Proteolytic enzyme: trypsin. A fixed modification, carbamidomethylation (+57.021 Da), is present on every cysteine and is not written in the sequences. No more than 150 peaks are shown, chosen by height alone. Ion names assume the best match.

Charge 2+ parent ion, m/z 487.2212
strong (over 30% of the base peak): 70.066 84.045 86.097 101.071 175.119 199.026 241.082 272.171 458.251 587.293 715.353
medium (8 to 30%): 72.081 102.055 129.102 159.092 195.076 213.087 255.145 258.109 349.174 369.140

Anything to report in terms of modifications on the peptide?
No reportable modification.

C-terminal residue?
R = arginine.

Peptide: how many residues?
The peptide has 7 residues.

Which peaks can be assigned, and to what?
272.17 (y2), 458.25 (y3), 84.05 (immonium E-H2O), 175.12 (y1), 715.35 (y5), 70.07 (immonium P), 101.07 (immonium Q), 241.08 (b2-H2O), 587.29 (y4), 369.14 (b3-H2O), 349.17 (y5-H2O++), 159.09 (immonium W), 258.11 (internal-EQ), 255.15 (y2-NH3), 102.06 (a1)

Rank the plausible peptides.
EEQEWPR
Probability: 99%

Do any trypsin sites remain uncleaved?
It has none.

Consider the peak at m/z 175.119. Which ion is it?
At m/z 175.119 the ion is y1, which denotes the last residue (R), charge 1+.

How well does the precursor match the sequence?
theoretical_mz=487.2223; error=-2.3 ppm.